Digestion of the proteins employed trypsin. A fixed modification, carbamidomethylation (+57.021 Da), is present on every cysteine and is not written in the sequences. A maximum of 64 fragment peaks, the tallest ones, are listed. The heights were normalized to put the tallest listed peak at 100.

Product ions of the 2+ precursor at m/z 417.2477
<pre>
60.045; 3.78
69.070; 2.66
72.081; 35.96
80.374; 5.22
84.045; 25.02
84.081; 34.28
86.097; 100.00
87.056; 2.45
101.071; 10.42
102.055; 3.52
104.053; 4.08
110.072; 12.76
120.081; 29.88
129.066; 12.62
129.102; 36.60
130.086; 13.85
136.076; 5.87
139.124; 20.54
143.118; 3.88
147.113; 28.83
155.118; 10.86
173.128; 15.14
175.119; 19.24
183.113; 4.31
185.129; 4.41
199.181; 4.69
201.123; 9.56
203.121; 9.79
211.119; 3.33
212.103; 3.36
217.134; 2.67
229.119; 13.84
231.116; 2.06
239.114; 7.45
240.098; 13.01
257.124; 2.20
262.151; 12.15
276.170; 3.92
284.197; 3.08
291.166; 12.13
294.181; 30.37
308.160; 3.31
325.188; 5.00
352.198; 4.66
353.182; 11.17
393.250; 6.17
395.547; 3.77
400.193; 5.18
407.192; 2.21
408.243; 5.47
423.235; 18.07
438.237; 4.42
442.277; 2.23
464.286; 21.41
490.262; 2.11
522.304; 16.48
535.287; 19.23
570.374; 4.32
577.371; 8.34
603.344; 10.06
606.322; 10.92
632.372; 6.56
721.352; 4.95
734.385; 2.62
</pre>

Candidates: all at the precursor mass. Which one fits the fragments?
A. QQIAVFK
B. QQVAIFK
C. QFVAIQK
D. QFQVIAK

QQIAVFK, candidate A. Compare the matched b and y ions: 6 for A, 4 for B, 1 for C and 1 for D.

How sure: very strong, 99%
Fragment annotation: 72.081 immonium V, 84.045 immonium Q-NH3, 84.081 immonium K-NH3, 86.097 immonium L/I, 101.071 a1, 120.081 immonium F, 129.102 y1-H2O, 130.086 y1-NH3, 147.113 y1, 185.129 IA internal, 239.114 b2-H2O, 240.098 b2-NH3, 257.124 b2, 276.170 y2-H2O, 284.197 IAV internal, 294.181 y2, 352.198 b3-H2O, 353.182 b3-NH3, 393.250 y3, 408.243 parent-H2O 2+, 423.235 b4-H2O, 464.286 y4, 522.304 b5-H2O, 577.371 y5